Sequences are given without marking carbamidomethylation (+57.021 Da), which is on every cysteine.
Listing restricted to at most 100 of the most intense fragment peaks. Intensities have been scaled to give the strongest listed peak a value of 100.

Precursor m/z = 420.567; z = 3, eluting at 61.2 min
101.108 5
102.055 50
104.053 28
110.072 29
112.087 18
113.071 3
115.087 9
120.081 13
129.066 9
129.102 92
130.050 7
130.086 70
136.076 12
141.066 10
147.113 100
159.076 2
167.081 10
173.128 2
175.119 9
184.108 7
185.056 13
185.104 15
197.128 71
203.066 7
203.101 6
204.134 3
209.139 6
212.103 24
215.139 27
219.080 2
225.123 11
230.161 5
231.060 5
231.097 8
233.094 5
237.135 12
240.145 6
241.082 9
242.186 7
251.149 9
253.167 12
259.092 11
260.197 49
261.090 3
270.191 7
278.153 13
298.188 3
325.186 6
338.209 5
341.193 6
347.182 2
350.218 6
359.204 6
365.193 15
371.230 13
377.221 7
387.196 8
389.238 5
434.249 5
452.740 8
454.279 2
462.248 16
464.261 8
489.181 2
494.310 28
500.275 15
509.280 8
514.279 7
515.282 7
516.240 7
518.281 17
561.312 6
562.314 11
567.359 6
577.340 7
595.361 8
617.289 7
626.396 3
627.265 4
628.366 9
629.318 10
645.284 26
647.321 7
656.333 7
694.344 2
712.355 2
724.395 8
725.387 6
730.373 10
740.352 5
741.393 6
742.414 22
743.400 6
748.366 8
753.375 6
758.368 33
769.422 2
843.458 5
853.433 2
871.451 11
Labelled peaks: 147.11 y1 +K; 260.20 y2 +L; 389.24 y3 +E; 518.28 y4 +E; 647.32 y5 +Q[Deamidated]; 748.37 y6 +T; 452.74 y7²⁺ +R; 509.28 y8²⁺ +L; 742.41 b6; 871.45 b7 +E; 129.10 y1-H2O; 130.09 y1-NH3; 242.19 y2-H2O; 371.23 y3-H2O; 500.28 y4-H2O; 629.32 y5-H2O; 225.12 b2-H2O; 338.21 b3-H2O; 494.31 b4-H2O; 595.36 b5-H2O; 724.40 b6-H2O; 725.39 b6-NH3; 853.43 b7-H2O; 102.06 a1; 215.14 a2; 843.46 a7; 387.20 internal-RTQ[Deamidated]; 489.18 internal-TQ[Deamidated]EE; 516.24 internal-RTQ[Deamidated]E; 101.11 K immonium; 112.09 R-NH3 immonium
ID: ELLRTQ[Deamidated]EELK (99%)
Mods: deamidation on Q6
Formula: C54H94N14O20
Calculated monoisotopic mass: 1258.6769 Da
Matched intensity: 49%
Protein match: Cingulin (CGN, Q9P2M7)
Measured neutral mass: 1258.679 Da
Residues whose order the peaks leave open: E1-L2

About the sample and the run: The biological source of the sample is Homo sapiens. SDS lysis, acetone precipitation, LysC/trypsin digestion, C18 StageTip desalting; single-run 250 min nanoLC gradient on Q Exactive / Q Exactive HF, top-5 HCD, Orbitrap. Digestion protease: trypsin. Fragmented by HCD.